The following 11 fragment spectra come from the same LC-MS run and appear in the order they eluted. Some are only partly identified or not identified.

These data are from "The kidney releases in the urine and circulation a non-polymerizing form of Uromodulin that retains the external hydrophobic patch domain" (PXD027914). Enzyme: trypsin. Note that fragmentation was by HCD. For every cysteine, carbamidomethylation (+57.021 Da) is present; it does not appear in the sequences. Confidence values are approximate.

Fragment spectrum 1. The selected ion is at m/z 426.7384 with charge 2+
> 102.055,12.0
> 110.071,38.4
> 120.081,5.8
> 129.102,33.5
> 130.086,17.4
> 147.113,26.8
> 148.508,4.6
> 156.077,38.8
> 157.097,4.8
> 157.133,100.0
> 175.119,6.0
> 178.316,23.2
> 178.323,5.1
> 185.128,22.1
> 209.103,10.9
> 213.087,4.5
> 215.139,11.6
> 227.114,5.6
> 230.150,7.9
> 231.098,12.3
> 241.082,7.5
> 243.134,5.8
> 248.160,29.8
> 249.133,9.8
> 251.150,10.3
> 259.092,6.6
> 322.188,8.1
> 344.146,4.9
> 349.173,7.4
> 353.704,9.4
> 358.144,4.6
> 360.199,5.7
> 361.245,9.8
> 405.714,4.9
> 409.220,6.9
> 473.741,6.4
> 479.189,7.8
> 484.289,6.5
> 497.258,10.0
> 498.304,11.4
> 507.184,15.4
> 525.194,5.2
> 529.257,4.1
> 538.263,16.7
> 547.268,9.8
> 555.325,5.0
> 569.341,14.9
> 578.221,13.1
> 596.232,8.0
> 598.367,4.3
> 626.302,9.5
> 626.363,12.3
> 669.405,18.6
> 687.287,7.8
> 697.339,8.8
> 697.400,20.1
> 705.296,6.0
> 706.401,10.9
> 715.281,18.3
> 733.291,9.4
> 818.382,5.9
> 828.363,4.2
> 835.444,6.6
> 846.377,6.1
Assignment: LRVDAAAH (confidence 0.60)
Assignments:
| m/z | ion |
|---|---|
| 156.077 | y(1) |
| 110.071 | immonium H |
| 697.400 | b(7) |
| 669.405 | a(7) |
| 626.363 | b(6) |
| 209.103 | y(2)-H2O |
| 484.289 | b(4) |
| 227.114 | y(2) |
| 555.325 | b(5) |
| 598.367 | a(6) |
Probable second peptide in the scan: ALEEEHAHLTK, charge 3, m/z 426.55; its peaks: y(1) 147.113, b(2) 185.128, y(2) 248.160, y(3) 361.245, y(4) 498.304, y(5) 569.341, y(6) 706.401, y(7) 835.444

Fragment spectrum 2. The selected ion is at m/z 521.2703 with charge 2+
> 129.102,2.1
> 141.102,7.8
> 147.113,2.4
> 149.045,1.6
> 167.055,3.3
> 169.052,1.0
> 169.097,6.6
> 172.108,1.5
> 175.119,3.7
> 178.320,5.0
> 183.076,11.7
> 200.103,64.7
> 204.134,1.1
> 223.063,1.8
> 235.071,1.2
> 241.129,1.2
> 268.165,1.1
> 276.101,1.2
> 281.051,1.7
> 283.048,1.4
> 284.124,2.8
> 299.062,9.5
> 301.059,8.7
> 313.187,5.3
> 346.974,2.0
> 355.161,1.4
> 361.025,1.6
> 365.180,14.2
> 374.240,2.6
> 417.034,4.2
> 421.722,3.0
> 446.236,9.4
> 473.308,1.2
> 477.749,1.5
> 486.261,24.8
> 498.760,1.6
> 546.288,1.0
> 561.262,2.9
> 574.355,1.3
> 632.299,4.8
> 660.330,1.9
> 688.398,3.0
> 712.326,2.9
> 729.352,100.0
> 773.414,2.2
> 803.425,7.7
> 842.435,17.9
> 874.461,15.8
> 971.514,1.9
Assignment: AQIPADAAER (confidence 0.98)
Assignments:
| m/z | ion |
|---|---|
| 729.352 | y(7) |
| 200.103 | b(2) |
| 842.435 | y(8) |
| 365.180 | y(7)(2+) |
| 183.076 | b(2)-NH3 |
| 446.236 | y(4) |
| 141.102 | int PA-CO |
| 169.097 | int PA |
| 313.187 | b(3) |
| 632.299 | y(6) |
| 175.119 | y(1) |
| 421.722 | y(8)(2+) |
| 712.326 | y(7)-NH3 |
| 561.262 | y(5) |
| 284.124 | int PAD |
| 172.108 | a(2) |
| 355.161 | int PADA |

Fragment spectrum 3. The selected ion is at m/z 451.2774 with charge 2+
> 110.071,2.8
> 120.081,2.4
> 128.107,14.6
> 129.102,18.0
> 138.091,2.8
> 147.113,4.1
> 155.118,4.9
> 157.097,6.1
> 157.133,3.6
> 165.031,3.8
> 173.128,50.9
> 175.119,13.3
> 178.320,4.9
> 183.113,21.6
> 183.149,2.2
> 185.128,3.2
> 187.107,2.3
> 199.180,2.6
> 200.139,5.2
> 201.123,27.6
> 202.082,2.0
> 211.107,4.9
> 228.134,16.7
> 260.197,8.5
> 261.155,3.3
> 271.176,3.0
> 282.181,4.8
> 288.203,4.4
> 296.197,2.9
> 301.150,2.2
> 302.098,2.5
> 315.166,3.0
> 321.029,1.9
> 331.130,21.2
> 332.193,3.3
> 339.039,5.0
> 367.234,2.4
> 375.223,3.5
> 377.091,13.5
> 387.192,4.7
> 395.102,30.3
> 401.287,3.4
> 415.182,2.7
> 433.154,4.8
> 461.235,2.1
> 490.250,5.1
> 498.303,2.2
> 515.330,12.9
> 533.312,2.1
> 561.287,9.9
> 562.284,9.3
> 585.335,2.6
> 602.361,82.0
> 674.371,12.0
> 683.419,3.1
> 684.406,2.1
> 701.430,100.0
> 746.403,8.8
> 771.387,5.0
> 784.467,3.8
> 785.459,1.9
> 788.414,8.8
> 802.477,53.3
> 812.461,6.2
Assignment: VTVSNLLR (confidence 0.99)
Assignments:
| m/z | ion |
|---|---|
| 701.430 | y(6) |
| 602.361 | y(5) |
| 802.477 | y(7) |
| 173.128 | a(2) |
| 201.123 | b(2) |
| 183.113 | b(2)-H2O |
| 175.119 | y(1) |
| 515.330 | y(4) |
| 282.181 | b(3)-H2O |
| 288.203 | y(2) |
| 784.467 | y(7)-H2O |
| 401.287 | y(3) |
| 683.419 | y(6)-H2O |
| 271.176 | y(2)-NH3 |
| 315.166 | int SNL |
| 585.335 | y(5)-NH3 |
| 187.107 | int VS |
| 301.150 | int VSN |
| 498.303 | y(4)-NH3 |
| 684.406 | y(6)-NH3 |
| 202.082 | int SN |
Probable second peptide in the scan: LNLADDLK, charge 2, m/z 451.25; its peaks: y(1) 147.113, b(2) 228.134, y(2) 260.197, y(3) 375.223, y(4) 490.250, y(5) 561.287, y(6) 674.371, y(7) 788.414

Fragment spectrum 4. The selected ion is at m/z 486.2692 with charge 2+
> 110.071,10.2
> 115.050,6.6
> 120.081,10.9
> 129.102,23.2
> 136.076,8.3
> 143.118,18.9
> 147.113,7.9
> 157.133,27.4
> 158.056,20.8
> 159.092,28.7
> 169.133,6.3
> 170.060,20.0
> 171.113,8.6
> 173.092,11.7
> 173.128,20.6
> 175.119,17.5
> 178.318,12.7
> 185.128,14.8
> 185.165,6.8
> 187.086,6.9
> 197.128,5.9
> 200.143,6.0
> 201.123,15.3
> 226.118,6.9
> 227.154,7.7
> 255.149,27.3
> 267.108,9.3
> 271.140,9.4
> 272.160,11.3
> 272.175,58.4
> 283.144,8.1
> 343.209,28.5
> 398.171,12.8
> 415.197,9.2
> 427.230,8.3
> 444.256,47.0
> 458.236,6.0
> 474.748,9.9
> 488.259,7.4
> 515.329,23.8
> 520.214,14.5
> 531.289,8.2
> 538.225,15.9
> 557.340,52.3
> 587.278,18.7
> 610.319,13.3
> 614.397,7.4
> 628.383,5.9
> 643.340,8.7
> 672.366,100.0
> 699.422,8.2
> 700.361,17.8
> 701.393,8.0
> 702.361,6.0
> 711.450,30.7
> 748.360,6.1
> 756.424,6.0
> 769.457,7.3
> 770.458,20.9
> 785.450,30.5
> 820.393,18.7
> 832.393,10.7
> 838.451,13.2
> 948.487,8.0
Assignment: WIDLPATR (confidence 0.95)
Assignments:
| m/z | ion |
|---|---|
| 672.366 | y(6) |
| 272.175 | a(2) |
| 557.340 | y(5) |
| 444.256 | y(4) |
| 785.450 | y(7) |
| 159.092 | immonium W |
| 175.119 | y(1) |
| 415.197 | b(3) |
| 427.230 | y(4)-NH3 |
Probable second peptide in the scan: HEPSSPLPVLLNR, charge 3, m/z 486.94; its peaks: b(2) 267.108, y(4) 515.329, b(5) 538.225, y(5) 614.397, y(6) 711.450, b(7) 748.360

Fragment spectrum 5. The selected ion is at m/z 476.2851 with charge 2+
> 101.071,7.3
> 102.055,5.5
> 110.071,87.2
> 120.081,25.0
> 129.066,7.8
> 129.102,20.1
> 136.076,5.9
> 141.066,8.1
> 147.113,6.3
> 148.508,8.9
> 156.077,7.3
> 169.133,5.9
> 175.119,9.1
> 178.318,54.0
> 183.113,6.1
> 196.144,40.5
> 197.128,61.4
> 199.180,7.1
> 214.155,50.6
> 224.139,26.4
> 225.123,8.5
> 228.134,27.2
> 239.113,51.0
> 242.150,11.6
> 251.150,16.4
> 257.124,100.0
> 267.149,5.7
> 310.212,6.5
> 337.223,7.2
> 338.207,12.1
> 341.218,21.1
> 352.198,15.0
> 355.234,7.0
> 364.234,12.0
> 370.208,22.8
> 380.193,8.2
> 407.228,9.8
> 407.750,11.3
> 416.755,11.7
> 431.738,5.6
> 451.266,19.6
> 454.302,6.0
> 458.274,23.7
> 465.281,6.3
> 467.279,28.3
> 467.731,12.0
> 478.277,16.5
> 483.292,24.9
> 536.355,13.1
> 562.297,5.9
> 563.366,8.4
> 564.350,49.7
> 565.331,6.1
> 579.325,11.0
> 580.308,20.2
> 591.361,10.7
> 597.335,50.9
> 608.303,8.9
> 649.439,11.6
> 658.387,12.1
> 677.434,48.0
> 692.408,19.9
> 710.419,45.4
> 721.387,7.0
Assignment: unassigned

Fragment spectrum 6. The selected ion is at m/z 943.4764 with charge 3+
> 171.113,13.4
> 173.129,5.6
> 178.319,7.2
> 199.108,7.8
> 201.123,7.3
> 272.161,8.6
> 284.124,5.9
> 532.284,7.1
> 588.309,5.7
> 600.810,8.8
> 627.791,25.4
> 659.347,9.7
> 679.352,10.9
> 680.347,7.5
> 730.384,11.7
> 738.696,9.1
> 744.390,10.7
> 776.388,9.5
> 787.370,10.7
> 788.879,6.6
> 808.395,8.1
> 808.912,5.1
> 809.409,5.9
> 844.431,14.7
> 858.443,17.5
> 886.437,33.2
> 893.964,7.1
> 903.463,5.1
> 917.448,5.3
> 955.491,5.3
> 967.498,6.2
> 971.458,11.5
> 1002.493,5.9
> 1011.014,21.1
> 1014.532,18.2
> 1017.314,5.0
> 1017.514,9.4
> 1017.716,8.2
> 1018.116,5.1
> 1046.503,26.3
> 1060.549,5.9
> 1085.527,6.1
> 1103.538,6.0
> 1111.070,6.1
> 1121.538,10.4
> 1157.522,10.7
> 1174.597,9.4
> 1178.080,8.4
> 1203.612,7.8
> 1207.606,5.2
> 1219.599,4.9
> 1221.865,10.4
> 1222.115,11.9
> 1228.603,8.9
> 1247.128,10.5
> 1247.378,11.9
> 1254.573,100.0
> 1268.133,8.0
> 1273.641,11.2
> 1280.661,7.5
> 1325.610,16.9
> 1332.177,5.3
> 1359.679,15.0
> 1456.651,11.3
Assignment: none found
A peptide near this m/z would explain some peaks: SIAFGTAEGPATIGVMAPGEYEFGTAQR, charge 3, m/z 943.46; its peaks: b(2) 201.123, b(3) 272.161, y(5) 532.284, y(6) 679.352, y(7) 808.395, y(8) 971.458, b(11) 1002.493, b(12) 1103.538, y(10) 1157.522, y(11) 1254.573, b(14) 1273.641, y(12) 1325.610, y(13) 1456.651

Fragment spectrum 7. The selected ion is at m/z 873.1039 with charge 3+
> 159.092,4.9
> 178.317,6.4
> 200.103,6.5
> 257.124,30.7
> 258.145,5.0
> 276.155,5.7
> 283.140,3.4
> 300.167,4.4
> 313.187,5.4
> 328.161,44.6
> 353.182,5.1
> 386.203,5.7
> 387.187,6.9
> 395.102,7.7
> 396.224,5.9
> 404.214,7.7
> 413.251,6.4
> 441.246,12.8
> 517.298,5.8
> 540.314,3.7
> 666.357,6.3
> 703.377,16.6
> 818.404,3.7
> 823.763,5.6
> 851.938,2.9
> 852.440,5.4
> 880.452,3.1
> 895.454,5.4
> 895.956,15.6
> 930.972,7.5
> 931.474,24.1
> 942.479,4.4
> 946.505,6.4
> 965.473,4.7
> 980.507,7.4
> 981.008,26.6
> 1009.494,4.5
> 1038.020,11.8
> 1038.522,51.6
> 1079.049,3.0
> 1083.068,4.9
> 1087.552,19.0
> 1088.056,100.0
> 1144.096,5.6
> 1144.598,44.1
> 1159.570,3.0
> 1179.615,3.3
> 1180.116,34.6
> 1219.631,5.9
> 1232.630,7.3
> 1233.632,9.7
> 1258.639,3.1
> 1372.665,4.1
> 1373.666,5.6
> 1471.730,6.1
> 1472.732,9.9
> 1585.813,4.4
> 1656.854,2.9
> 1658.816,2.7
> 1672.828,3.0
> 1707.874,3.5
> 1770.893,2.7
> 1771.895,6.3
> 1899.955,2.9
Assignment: not identified

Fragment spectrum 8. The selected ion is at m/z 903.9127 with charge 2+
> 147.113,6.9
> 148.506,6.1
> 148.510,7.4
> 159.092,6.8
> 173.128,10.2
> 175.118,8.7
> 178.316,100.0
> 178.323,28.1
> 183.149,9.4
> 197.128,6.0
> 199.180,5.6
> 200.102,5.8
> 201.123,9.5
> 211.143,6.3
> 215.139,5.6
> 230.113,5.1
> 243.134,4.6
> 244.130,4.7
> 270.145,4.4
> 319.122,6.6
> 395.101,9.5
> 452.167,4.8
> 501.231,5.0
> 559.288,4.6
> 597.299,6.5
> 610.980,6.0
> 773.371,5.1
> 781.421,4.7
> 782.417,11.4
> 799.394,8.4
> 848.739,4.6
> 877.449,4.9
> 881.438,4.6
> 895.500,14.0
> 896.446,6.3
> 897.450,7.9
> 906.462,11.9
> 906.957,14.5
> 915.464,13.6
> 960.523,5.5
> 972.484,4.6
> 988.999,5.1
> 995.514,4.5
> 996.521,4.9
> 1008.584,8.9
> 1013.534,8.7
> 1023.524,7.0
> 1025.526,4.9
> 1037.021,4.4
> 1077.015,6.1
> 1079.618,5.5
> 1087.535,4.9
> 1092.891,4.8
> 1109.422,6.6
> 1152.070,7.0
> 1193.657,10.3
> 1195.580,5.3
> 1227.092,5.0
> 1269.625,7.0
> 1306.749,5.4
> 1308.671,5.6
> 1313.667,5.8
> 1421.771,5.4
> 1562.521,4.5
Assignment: unassigned

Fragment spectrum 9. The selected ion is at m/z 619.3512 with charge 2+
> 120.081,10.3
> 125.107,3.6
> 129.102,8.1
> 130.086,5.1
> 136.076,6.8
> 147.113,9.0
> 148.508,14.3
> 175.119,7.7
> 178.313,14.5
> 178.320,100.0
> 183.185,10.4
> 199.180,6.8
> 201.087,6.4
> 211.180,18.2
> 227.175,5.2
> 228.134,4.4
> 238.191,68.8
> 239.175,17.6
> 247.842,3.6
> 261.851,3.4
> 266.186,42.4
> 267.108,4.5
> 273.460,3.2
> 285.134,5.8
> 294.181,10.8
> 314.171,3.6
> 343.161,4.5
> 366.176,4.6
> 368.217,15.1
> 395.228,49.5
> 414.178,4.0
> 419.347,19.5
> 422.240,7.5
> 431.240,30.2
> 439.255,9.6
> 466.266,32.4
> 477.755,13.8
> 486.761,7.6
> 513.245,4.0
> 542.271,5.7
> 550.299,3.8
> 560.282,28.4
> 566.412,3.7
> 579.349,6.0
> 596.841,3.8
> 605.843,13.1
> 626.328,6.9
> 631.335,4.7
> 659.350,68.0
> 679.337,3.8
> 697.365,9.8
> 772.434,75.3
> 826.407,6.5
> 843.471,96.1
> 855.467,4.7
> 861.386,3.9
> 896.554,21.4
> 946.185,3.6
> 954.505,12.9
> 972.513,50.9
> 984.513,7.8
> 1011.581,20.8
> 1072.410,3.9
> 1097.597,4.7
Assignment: not identified

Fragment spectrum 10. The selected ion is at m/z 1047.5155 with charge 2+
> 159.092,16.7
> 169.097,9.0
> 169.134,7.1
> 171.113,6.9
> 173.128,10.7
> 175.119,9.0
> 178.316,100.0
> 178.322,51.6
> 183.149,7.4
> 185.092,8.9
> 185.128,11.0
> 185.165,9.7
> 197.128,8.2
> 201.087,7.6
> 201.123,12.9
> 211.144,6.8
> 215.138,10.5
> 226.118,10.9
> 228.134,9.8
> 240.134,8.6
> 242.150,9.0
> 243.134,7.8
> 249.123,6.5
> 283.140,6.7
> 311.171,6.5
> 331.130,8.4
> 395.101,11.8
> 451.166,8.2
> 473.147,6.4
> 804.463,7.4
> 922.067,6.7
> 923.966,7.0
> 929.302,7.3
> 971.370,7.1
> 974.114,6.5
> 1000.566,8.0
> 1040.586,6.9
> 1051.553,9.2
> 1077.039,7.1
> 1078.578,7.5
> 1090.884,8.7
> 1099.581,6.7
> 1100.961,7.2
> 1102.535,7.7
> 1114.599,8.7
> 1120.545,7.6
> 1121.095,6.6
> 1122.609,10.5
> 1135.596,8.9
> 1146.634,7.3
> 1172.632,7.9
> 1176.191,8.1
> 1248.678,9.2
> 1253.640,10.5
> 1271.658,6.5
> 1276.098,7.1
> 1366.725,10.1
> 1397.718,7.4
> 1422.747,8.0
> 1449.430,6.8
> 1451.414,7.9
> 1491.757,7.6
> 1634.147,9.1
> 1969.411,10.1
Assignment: no confident match

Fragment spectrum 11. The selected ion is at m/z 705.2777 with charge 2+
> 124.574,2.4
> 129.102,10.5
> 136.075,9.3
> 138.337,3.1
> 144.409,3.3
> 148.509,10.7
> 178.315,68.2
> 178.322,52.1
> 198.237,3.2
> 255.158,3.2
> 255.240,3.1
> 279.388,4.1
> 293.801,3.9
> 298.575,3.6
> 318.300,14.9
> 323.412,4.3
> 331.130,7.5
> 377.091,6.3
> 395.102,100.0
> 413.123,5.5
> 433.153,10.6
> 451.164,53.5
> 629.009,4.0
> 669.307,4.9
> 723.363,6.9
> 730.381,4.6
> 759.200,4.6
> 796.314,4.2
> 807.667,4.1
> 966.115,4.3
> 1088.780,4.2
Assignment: unassigned